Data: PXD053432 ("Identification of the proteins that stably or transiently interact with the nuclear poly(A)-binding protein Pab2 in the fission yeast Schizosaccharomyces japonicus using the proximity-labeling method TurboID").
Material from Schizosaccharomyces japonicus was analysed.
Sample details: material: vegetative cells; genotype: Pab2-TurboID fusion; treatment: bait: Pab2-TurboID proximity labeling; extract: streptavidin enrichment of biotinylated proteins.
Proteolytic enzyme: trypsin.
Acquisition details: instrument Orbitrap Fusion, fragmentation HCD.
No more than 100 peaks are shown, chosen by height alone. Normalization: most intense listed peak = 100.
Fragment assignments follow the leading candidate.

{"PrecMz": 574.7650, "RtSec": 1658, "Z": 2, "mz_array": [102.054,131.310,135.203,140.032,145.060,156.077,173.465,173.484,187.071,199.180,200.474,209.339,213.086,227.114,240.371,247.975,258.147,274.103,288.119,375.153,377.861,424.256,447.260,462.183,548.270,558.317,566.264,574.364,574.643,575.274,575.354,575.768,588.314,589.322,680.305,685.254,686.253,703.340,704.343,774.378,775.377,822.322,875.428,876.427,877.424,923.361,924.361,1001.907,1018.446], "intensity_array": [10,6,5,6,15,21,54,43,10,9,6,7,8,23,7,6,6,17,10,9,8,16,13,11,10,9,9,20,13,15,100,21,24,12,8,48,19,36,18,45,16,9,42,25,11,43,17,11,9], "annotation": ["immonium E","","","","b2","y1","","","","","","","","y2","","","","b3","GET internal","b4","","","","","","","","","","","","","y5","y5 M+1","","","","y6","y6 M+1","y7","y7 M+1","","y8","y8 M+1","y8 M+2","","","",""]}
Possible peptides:
- SGETADTFIAH - 0.99
Theoretical neutral mass: 1147.5146 Da; Mass error: +0.8 ppm; Matched intensity: 36%; Backbone bonds with an ion: 7 of 10; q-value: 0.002; Precursor neutral mass: 1147.515 Da; Peptide ends: one end was not made by the enzyme